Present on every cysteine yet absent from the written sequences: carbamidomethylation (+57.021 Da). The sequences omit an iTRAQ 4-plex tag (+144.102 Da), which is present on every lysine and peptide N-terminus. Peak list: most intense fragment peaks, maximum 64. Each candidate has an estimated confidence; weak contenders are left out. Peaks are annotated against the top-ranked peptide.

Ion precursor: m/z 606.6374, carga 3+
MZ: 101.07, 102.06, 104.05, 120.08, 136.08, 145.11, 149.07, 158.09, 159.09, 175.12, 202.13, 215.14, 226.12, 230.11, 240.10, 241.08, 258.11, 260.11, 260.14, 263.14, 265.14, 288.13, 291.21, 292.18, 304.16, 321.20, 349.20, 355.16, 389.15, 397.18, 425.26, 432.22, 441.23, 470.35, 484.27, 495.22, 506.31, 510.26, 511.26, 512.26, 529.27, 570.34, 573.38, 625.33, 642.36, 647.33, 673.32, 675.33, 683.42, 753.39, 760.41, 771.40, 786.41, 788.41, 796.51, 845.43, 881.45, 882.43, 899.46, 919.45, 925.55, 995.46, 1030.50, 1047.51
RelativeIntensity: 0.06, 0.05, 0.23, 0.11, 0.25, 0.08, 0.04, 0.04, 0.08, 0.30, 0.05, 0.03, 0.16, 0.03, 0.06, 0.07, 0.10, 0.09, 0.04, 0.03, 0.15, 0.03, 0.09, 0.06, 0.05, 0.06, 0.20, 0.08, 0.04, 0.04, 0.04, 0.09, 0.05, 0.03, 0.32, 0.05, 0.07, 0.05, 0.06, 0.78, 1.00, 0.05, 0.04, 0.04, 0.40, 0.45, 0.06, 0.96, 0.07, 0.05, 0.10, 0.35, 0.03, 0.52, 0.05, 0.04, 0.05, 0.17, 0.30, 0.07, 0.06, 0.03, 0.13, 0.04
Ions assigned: {"529.27": "y4", "675.33": "b4", "512.26": "b3", "788.41": "b5", "647.33": "a4", "642.36": "y5", "771.40": "y6", "484.27": "a3", "899.46": "y7", "175.12": "y1", "136.08": "Imm-Y", "104.05": "Imm-M", "349.20": "b2", "882.43": "y7-NH3", "226.12": "internal-PQ", "265.14": "y4^2", "1030.50": "y8", "120.08": "Imm-F", "258.11": "internal-QE", "760.41": "a5", "260.11": "internal-MQ", "432.22": "y3", "355.16": "internal-PQE", "145.11": "intact tag", "919.45": "b6", "101.07": "Imm-Q", "511.26": "y4-H2O", "321.20": "a2", "240.10": "internal-QE-H2O", "753.39": "y6-H2O", "304.16": "y2", "441.23": "y7-H2O^2", "102.06": "Imm-E", "881.45": "y7-H2O", "202.13": "b1", "389.15": "internal-MQE", "1047.51": "b7", "158.09": "y1-NH3", "625.33": "y5-NH3", "230.11": "internal-QE-CO"}
Possible sequences:
1) GFYYLMQELPQER - 0.99
Modifications: only the fixed ones
Theoretical neutral mass: 1816.8940 Da
Mass error: -2.0 ppm
Cleavages seen: 12 of 12
Species: Mus musculus
Observed mass: 1816.890 Da
Order not shown by the fragments: none

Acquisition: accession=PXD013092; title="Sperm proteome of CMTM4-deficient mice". The specimen is from Mus musculus. Sample conditions: material: sperm; itraq mix: Cmtm4 knockout and wild type. Proteolysis was carried out with trypsin. Spectrometer: Q Exactive.